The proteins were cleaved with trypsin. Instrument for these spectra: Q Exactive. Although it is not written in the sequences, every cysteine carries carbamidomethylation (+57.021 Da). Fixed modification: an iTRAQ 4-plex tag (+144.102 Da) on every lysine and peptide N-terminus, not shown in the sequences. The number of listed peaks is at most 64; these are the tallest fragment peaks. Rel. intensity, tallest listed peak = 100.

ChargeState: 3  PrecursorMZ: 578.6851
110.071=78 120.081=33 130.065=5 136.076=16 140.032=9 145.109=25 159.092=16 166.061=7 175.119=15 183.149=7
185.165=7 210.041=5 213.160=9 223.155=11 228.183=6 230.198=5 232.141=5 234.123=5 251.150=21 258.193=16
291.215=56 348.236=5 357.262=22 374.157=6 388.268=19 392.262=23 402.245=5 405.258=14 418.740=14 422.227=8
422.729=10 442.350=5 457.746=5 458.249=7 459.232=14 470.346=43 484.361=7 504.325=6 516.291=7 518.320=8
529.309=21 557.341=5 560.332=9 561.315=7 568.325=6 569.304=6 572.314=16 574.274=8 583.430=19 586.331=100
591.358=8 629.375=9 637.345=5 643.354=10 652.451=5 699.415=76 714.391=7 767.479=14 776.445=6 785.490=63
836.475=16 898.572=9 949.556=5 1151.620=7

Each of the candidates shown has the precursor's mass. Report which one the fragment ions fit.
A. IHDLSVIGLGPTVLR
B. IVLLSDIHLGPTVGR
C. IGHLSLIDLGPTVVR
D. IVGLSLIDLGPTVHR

It's B: IVLLSDIHLGPTVGR. How many b and y ions match? 2 for A, 16 for B, 2 for C and 3 for D.

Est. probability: 99%
Ion assignments:
110.07  imm. H
145.11  intact tag
175.12  y1
185.17  internal VL-CO
213.16  internal VL
223.16  internal IH-CO
230.20  a1
232.14  y2
251.15  internal IH
258.19  b1
357.26  b2
418.74  y8 2+
442.35  a3
470.35  b3
518.32  b8 2+
529.31  y5
568.33  y6-H2O
569.30  y6-NH3
583.43  b4
586.33  y6
652.45  b5-H2O
699.42  y7
767.48  b6-H2O
785.49  b6
836.48  y8
898.57  b7
949.56  y9
1151.62  y11